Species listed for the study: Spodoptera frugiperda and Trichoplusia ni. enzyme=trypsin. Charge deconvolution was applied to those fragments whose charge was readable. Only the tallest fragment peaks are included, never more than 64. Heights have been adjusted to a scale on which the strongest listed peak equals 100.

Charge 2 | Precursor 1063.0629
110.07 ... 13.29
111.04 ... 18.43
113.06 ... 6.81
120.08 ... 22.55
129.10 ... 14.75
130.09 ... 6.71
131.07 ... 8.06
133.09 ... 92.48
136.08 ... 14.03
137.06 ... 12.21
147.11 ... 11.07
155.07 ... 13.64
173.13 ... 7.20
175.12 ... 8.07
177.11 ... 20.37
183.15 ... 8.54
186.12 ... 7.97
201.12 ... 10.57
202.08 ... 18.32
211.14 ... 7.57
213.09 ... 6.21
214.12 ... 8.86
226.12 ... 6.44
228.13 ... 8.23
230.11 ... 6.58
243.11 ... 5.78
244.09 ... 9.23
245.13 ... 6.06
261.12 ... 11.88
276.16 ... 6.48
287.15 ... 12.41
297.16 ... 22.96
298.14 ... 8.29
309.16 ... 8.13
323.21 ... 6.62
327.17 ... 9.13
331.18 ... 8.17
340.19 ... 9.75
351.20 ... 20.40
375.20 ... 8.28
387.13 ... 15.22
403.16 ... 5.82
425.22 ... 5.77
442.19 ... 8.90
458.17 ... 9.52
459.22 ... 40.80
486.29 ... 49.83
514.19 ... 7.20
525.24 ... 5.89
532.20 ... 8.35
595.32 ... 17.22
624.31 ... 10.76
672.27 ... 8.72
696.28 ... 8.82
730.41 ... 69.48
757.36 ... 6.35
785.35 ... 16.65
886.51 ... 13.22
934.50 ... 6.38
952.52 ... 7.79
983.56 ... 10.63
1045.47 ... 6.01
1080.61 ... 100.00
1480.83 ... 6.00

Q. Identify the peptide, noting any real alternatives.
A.
1. NSNSEISLSLPPGVPFPLEK (almost certain)

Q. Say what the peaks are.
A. imm F (120.08), y1-18 (129.10), y1-17 (130.09), y1 (147.11), b2 (202.08), y2 (276.16), PLE internal (340.19), PPGV internal (351.20), b4 (403.16), y4 (486.29), b5-18 (514.19), b5 (532.20), PPGVPF internal (595.32), y6 (730.41), y8 (886.51), y9 (983.56), y10 (1080.61), y14 (1480.83)

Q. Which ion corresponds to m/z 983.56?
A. The peak at m/z 983.56 is the ion y9, which here means the last 9 residues (PGVPFPLEK), charge 1+.